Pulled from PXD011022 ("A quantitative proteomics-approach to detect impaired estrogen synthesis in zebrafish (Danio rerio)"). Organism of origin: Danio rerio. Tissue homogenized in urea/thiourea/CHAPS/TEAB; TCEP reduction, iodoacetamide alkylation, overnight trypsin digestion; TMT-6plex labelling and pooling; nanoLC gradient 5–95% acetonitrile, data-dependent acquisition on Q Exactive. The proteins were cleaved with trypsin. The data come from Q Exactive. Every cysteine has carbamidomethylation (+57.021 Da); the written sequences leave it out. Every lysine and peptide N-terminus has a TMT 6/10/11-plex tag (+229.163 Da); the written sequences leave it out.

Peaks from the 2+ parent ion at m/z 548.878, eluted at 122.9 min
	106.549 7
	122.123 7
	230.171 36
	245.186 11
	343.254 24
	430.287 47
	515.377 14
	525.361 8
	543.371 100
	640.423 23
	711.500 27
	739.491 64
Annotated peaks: {"245.186": "y2 +LL", "343.254": "b1 +I", "430.287": "b2 +S", "543.371": "b3 +L", "640.423": "b4 +P", "739.491": "b5 +V", "525.361": "b3-18", "515.377": "a3", "711.500": "a5", "230.171": "cleaved tag"}
Top candidate: ISLPVILL (prob. 0.75) / ISIPVILL (prob. 0.25)
Observed mass: 1095.741 Da